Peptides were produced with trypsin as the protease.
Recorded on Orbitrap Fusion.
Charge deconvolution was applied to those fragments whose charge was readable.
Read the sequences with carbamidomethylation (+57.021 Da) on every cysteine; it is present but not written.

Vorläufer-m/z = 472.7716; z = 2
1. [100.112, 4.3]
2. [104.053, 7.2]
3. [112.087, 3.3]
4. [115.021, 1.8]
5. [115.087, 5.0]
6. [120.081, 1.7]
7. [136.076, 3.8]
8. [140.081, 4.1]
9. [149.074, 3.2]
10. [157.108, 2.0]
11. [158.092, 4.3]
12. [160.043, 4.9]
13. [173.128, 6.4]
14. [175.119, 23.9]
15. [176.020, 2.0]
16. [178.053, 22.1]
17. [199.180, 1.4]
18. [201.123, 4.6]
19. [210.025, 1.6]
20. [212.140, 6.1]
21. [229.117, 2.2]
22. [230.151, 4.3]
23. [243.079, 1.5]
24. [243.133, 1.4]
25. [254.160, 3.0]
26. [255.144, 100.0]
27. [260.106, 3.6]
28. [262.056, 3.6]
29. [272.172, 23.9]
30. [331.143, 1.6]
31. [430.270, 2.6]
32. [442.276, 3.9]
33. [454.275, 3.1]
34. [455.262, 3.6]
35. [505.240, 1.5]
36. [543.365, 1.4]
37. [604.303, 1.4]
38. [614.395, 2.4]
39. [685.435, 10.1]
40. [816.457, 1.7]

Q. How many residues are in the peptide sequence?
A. Residues: 9.

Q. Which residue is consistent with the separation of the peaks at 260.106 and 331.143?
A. The residue mass of alanine (A) is 71.037, which matches the gap of 71.037.

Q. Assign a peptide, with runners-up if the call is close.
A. MQAALAALR, 99%

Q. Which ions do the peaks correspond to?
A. [(104.05, "immonium M"), (112.09, "immonium R-NH3"), (157.11, "y(1)-H2O"), (158.09, "y(1)-NH3"), (175.12, "y(1)"), (243.08, "b(2)-NH3"), (260.11, "b(2)"), (331.14, "b(3)"), (543.37, "y(5)"), (614.40, "y(6)"), (685.44, "y(7)")]

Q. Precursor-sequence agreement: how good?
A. Against the calculated m/z of 472.7709, the error is +1.4 ppm.

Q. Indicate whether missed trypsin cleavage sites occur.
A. No site was missed.

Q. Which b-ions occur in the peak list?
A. b2 and b3.

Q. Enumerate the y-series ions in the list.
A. y1, y5, y6 and y7.